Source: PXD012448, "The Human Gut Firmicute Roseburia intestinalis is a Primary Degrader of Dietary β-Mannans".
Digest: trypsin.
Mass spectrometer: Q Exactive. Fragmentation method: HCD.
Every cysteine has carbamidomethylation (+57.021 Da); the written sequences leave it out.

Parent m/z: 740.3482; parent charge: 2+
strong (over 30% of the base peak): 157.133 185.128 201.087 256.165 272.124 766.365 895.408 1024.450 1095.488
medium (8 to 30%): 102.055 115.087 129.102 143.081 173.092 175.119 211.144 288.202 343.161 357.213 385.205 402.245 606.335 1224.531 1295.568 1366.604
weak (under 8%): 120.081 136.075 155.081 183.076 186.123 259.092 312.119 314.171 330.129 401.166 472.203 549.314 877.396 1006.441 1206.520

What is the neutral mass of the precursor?
1478.682 Da, found by subtracting 1.00728 from the m/z and multiplying the difference by 2.

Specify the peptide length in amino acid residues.
Number of residues: 13.

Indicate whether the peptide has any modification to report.
The answer is no.

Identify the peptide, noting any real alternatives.
IAAEAEECGFNIR
Certainty: 99%

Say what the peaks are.
102.06 is imm(E), 115.09 is int. AA-CO, 120.08 is imm(F), 143.08 is int. AA, 157.13 is a_2, 173.09 is int. AE-CO, 175.12 is y_1, 183.08 is int. AE-H2O, 185.13 is b_2, 201.09 is int. AE, 256.17 is b_3, 259.09 is int. EE, 272.12 is int. AAE, 288.20 is y_2, 312.12 is int. EAE-H2O, 330.13 is int. EAE, 343.16 is int. AAEA, 357.21 is a_4, 385.21 is b_4, 401.17 is int. AEAE, 402.25 is y_3, 549.31 is y_4, 606.34 is y_5, 766.37 is y_6, 877.40 is y_7-H2O, 895.41 is y_7, 1006.44 is y_8-H2O, 1024.45 is y_8, 1095.49 is y_9, 1206.52 is y_10-H2O, 1224.53 is y_10, 1295.57 is y_11, 1366.60 is y_12

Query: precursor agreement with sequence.
-0.4 ppm, based on a calculated m/z of 740.3485.

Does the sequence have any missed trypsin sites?
None were missed.